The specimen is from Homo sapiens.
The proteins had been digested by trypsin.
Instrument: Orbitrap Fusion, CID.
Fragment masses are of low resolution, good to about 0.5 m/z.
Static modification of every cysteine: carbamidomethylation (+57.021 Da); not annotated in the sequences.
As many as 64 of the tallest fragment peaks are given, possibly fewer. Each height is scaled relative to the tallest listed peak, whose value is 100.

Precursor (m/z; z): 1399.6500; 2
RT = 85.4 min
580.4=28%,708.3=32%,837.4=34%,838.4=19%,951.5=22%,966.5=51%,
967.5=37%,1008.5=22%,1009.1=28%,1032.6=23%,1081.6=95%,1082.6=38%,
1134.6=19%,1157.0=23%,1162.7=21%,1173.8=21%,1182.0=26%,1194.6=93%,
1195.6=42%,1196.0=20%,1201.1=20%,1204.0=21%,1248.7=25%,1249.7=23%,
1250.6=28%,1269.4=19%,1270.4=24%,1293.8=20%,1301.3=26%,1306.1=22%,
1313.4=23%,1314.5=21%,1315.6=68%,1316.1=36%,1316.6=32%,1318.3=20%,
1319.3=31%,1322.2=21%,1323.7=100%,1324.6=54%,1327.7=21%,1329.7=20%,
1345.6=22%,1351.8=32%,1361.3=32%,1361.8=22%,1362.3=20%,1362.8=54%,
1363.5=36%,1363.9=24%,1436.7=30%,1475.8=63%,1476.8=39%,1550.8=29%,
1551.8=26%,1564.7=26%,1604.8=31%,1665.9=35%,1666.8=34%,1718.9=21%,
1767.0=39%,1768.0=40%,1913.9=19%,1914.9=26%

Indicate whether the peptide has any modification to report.
No modifications to list.

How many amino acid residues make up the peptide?
It has 26 residues.

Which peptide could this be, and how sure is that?
AVLDELEDFTDNLELDEEGAGGFTAK, probability 99%

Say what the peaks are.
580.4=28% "y6",708.3=32% "y8",837.4=34% "y9",838.4=19% "y9 13C",951.5=22% "none",966.5=51% "y10",
967.5=37% "y10 13C",1008.5=22% "none",1009.1=28% "none",1032.6=23% "b9",1081.6=95% "y11",1082.6=38% "y11 13C",
1134.6=19% "none",1157.0=23% "none",1162.7=21% "none",1173.8=21% "none",1182.0=26% "none",1194.6=93% "y12",
1195.6=42% "y12 13C",1196.0=20% "none",1201.1=20% "none",1204.0=21% "none",1248.7=25% "b11",1249.7=23% "b11 13C",
1250.6=28% "none",1269.4=19% "none",1270.4=24% "none",1293.8=20% "none",1301.3=26% "none",1306.1=22% "none",
1313.4=23% "none",1314.5=21% "none",1315.6=68% "none",1316.1=36% "none",1316.6=32% "none",1318.3=20% "none",
1319.3=31% "none",1322.2=21% "none",1323.7=100% "y13",1324.6=54% "y13 13C",1327.7=21% "none",1329.7=20% "none",
1345.6=22% "b12-NH3",1351.8=32% "none",1361.3=32% "none",1361.8=22% "none",1362.3=20% "none",1362.8=54% "b12",
1363.5=36% "none",1363.9=24% "none",1436.7=30% "y14",1475.8=63% "b13",1476.8=39% "b13 13C",1550.8=29% "y15",
1551.8=26% "y15 13C",1564.7=26% "none",1604.8=31% "b14",1665.9=35% "y16",1666.8=34% "y16 13C",1718.9=21% "none",
1767.0=39% "y17",1768.0=40% "y17 13C",1913.9=19% "y18",1914.9=26% "y18 13C"